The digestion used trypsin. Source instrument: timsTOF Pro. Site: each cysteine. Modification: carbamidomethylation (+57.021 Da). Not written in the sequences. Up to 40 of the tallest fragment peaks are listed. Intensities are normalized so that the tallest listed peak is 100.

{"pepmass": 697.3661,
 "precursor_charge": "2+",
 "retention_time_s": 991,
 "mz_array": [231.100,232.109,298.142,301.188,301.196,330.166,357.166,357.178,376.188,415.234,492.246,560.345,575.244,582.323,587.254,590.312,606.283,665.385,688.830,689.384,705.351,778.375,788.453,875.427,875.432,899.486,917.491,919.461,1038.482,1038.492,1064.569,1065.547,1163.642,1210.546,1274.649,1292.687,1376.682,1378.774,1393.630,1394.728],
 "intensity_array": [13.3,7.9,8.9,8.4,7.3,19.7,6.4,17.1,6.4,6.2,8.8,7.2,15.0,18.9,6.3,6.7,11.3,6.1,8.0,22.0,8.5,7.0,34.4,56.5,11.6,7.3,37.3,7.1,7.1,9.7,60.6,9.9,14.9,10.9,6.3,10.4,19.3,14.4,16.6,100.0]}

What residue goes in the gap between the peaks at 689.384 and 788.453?
The interval measures 99.069 and matches valine (V), residue mass 99.068.

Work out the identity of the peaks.
y5 = 560.345, y6 +E = 689.384, y7 +V = 788.453, y8 +E = 917.491, y9 +F = 1064.569, y10 +V = 1163.642, y10 2+ = 582.323, y11 +E = 1292.687, b2 +TE = 231.100, b3 +V = 330.166, b5 +FE = 606.283, b6 +V = 705.351, y8-H2O = 899.486, int. EVF = 376.188

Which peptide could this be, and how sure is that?
TEVFEVEADKVK [near certain, 99%]

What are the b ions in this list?
b2, b3, b5 and b6.